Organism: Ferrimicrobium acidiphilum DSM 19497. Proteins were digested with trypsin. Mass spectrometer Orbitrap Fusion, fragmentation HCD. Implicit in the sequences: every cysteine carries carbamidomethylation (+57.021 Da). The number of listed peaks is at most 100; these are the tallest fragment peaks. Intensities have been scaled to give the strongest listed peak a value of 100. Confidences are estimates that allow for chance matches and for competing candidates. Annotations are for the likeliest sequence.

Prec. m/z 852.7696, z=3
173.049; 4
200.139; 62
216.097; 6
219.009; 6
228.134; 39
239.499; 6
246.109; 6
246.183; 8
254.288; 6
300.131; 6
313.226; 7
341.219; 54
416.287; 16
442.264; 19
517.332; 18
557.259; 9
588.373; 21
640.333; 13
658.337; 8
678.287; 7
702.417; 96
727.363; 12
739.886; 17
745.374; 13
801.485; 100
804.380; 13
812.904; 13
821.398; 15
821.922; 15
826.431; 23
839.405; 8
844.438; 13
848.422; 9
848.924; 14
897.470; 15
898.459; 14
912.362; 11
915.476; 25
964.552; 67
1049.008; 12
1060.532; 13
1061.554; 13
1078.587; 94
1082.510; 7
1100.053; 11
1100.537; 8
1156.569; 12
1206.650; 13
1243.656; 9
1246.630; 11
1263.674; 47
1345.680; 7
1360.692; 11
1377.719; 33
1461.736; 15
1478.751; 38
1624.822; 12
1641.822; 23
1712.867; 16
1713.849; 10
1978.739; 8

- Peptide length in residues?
  24 residues long.

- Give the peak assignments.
  246.18 = y2 +VK, 416.29 = y4 +GL, 517.33 = y5 +T, 588.37 = y6 +A, 702.42 = y7 +N, 801.49 = y8 +V, 964.55 = y9 +Y, 1078.59 = y10 +N, 1206.65 = y11 +Q, 1263.67 = y12 +G, 1377.72 = y13 +N, 1478.75 = y14 +T, 739.89 = y14++, 1641.82 = y15 +Y, 1712.87 = y16 +A, 228.13 = b2 +NL, 341.22 = b3 +L, 442.26 = b4 +T, 658.34 = b6 +SE, 745.37 = b7 +S, 844.44 = b8 +V, 915.48 = b9 +A, 1061.55 = y10-NH3, 1246.63 = y12-NH3, 1360.69 = y13-NH3, 1461.74 = y14-NH3, 1624.82 = y15-NH3, 812.90 = y15-NH3++, 848.42 = y16-NH3++, 1049.01 = y20-H2O++, 1156.57 = y22-NH3++, 640.33 = b6-H2O, 727.36 = b7-H2O, 826.43 = b8-H2O, 897.47 = b9-H2O, 898.46 = b9-NH3, 1060.53 = b10-H2O, 200.14 = a2, 313.23 = a3, 216.10 = int TN, 300.13 = int NGQ, 848.92 = y16-NH3++ isotope

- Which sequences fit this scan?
  NLLTSESVAYTNGQNYVNATGLVK
Conf.: 99%

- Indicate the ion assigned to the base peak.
  At m/z 801.485 the ion is y8, which denotes the last 8 residues (VNATGLVK), charge 1+.

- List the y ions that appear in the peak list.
  y2, y4, y5, y6, y7, y8, y9, y10, y11, y12, y13, y14, y15 and y16.

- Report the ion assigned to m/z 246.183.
  Peak at m/z 246.183, assigned y2: the last 2 residues (VK), charge 1+.